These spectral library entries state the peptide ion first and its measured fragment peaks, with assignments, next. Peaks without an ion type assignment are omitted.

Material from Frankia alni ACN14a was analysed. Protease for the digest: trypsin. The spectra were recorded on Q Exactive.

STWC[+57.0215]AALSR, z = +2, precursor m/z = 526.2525
74.061 ... 21 (immonium T)
86.097 ... 152 (immonium L/I)
112.087 ... 11 (immonium R-NH3)
115.087 ... 10 (int. AA-CO)
133.043 ... 32 (immonium C(cam))
143.082 ... 157 (int. AA)
158.093 ... 22 (y1-NH3)
159.092 ... 999 (immonium W)
161.092 ... 231 (a2)
171.077 ... 40 (b2-H2O)
175.119 ... 124 (y1)
189.087 ... 143 (b2)
245.125 ... 37 (y2-NH3)
260.139 ... 46 (int. TW-CO)
262.151 ... 98 (y2)
270.124 ... 11 (int. TW-H2O)
288.135 ... 36 (int. TW)
303.113 ... 51 (int. C[+57.0215]AA)
319.124 ... 54 (int. WC[+57.0215]-CO)
347.117 ... 64 (int. WC[+57.0215])
357.156 ... 110 (b3-H2O)
358.209 ... 24 (y3-NH3)
375.235 ... 96 (y3)
418.154 ... 26 (int. WC[+57.0215]A)
423.700 ... 121 (y7-NH3++)
432.215 ... 55 (y7++)
446.272 ... 241 (y4)
500.287 ... 10 (y5-NH3)
517.310 ... 569 (y5)
660.315 ... 48 (y6-NH3)
677.340 ... 799 (y6)
846.399 ... 22 (y7-NH3)
863.420 ... 321 (y7)
Chance of being right: 99%

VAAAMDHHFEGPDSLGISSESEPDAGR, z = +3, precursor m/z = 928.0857
242.149 ... 106 (b3)
303.177 ... 286 (y3)
313.187 ... 24 (b4)
470.224 ... 24 (int. PDSLG)
515.258 ... 391 (y5)
644.301 ... 107 (y6)
689.794 ... 293 (b13++)
696.308 ... 29 (b7)
724.308 ... 371 (b14-H2O++)
731.329 ... 313 (y7)
733.316 ... 243 (b14++)
780.851 ... 138 (b15-H2O++)
789.854 ... 32 (b15++)
790.353 ... 40 (b15++ M+1)
809.358 ... 75 (b16-H2O++)
818.365 ... 478 (b16++)
833.371 ... 82 (b8)
842.368 ... 24 (y8-H2O)
860.373 ... 138 (y8)
874.917 ... 40 (b17++)
947.407 ... 354 (y9)
980.449 ... 64 (b9)
1034.438 ... 999 (y10)
1109.487 ... 224 (b10)
1147.522 ... 162 (y11)
1166.508 ... 85 (b11)
1186.526 ... 33 (y12-H2O)
1204.544 ... 523 (y12)
1298.071 ... 27 (y25-NH3++)
1317.641 ... 33 (y13)
1378.582 ... 29 (b13)
1404.660 ... 39 (y14)
1578.720 ... 38 (b15)
Chance of being right: 99%

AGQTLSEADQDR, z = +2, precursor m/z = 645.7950
101.072 ... 448 (a2)
129.066 ... 204 (b2)
158.093 ... 65 (y1-NH3)
175.119 ... 572 (y1)
186.087 ... 158 (int. GQ)
187.144 ... 55 (int. TL-CO)
215.138 ... 47 (int. TL)
229.130 ... 40 (a3)
257.125 ... 208 (b3)
290.146 ... 42 (y2)
340.161 ... 142 (b4-H2O)
358.169 ... 139 (b4)
418.204 ... 263 (y3)
453.244 ... 56 (b5-H2O)
533.223 ... 68 (y4)
572.768 ... 59 (y10-H2O++)
604.260 ... 250 (y5)
733.313 ... 200 (y6)
820.341 ... 999 (y7)
933.423 ... 356 (y8)
1034.475 ... 386 (y9)
Chance of being right: 90%

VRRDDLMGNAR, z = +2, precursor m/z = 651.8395
157.108 ... 31 (y1-H2O)
175.119 ... 254 (y1)
256.178 ... 31 (b2)
412.279 ... 45 (b3)
527.305 ... 50 (b4)
625.302 ... 35 (b5-NH3)
642.333 ... 50 (b5)
642.833 ... 667 (precursor-H2O++)
643.327 ... 999 (precursor-NH3++)
661.341 ... 196 (y6)
759.338 ... 33 (y7-NH3)
776.370 ... 194 (y7)
891.395 ... 39 (y8)
Chance of being right: 99%